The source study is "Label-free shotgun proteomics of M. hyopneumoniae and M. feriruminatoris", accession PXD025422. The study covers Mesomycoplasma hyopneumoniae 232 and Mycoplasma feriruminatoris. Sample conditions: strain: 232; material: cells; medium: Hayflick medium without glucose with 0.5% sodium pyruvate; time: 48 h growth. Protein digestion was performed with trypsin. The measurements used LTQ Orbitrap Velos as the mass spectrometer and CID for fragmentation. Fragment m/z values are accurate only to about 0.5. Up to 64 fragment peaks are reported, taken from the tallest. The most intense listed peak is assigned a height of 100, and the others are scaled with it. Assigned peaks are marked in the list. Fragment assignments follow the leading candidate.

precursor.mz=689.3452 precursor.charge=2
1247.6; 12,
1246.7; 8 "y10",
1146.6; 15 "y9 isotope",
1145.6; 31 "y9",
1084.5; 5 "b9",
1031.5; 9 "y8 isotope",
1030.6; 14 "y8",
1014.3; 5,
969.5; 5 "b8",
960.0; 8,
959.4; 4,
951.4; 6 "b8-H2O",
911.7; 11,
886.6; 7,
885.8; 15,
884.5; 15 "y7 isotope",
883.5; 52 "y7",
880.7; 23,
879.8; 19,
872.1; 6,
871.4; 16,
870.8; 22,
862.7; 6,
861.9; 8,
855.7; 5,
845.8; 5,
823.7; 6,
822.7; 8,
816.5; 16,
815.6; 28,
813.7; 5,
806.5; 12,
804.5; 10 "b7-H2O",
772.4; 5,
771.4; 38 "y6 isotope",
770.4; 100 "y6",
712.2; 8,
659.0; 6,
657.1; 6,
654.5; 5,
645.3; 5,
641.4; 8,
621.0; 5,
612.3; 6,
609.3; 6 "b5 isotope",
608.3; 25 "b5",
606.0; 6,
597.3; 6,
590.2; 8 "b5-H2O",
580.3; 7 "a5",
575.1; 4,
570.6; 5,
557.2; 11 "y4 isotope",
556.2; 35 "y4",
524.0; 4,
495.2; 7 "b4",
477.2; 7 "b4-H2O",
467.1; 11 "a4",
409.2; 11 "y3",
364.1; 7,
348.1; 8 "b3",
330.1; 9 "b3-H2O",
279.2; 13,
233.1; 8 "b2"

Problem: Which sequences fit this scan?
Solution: {"MTDFLTIFDFK": "99%"}

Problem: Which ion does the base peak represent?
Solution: mz=770.4; ion=y6; description=the last 6 residues (TIFDFK), charge 1+

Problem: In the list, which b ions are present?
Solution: b2, b3, b4, b5, b8 and b9.